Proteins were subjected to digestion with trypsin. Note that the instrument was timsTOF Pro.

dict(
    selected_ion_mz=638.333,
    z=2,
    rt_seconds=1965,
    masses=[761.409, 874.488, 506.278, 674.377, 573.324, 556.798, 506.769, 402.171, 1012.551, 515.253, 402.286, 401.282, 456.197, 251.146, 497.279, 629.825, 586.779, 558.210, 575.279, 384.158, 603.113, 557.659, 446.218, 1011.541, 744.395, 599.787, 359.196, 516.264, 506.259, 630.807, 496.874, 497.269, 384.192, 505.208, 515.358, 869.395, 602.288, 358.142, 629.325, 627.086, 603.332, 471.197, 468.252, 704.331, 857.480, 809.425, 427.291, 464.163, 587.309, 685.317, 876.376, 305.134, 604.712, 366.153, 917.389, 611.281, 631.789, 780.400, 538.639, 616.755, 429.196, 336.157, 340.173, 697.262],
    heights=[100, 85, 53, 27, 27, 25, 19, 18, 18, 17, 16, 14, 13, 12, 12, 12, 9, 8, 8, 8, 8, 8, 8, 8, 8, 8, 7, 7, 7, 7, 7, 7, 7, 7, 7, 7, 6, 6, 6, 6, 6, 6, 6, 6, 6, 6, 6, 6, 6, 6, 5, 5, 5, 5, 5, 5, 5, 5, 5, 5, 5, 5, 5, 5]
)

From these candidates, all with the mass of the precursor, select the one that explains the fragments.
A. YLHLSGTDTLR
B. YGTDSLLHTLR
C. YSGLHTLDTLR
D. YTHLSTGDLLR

It is D, YTHLSTGDLLR.

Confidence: very high
Marked peaks:
internal HL	251.146
b3-H2O	384.158
y3	401.282
b3	402.171
b8-H2O²⁺	429.196
y9-H2O²⁺	497.279
y9²⁺	506.278
b4	515.253
y10²⁺	556.798
y5	573.324
b5	602.288
precursor-H2O²⁺	629.325
precursor-NH3²⁺	629.825
y6	674.377
b6-H2O	685.317
y7-NH3	744.395
y7	761.409
y8-NH3	857.480
y8	874.488
y9	1011.541